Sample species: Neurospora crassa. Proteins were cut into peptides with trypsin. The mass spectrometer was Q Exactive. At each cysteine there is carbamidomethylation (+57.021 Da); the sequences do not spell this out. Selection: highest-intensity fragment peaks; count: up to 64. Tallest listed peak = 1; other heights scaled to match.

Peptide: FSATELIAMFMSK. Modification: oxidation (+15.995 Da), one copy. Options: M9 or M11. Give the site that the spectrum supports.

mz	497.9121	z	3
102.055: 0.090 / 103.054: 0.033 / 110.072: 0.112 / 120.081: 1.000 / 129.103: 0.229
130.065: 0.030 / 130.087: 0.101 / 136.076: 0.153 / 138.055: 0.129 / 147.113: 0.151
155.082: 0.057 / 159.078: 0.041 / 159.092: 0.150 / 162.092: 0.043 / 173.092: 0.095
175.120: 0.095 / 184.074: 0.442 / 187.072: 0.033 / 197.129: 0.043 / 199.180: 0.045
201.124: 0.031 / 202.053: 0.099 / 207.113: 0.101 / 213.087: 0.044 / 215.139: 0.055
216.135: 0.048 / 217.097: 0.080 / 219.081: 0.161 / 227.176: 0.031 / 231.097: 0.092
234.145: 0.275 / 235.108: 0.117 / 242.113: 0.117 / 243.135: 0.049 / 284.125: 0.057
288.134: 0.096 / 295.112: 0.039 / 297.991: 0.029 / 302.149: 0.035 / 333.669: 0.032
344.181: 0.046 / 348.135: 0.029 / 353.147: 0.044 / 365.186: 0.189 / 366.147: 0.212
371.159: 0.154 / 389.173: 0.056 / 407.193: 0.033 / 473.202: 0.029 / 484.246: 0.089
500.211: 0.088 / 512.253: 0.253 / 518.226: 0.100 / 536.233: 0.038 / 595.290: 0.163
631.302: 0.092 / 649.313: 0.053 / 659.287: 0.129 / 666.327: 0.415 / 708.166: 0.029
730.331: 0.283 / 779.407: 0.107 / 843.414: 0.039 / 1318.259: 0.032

When tested against y3 at 365.186 and y4 at 512.253, the placement at M9 holds and the placement at M11 does not. M9 bears the modification, and the peptide is FSATELIAM[+15.9949]FMSK.

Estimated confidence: very strong
Peak labels: 102.055 Imm-E, 120.081 Imm-F, 129.103 y1-H2O, 130.087 y1-NH3, 147.113 y1, 155.082 int. AT-H2O, 159.078 int. SA, 173.092 int. AT, 199.180 int. LI-CO, 207.113 a2, 213.087 int. TE-H2O, 215.139 int. EL-CO, 216.135 y2-H2O, 217.097 b2-H2O, 219.081 int. AM[+15.9949], 227.176 int. LI, 231.097 int. TE, 234.145 y2, 235.108 b2, 243.135 int. EL, 288.134 b3-H2O, 295.112 int. M[+15.9949]F, 344.181 int. TEL, 365.186 y3, 366.147 int. AM[+15.9949]F, 407.193 b4, 512.253 y4, 518.226 b5-H2O, 536.233 b5, 595.290 y5-CH4SO, 631.302 b6-H2O, 649.313 b6, 659.287 y5, 666.327 y6-CH4SO, 730.331 y6, 843.414 y7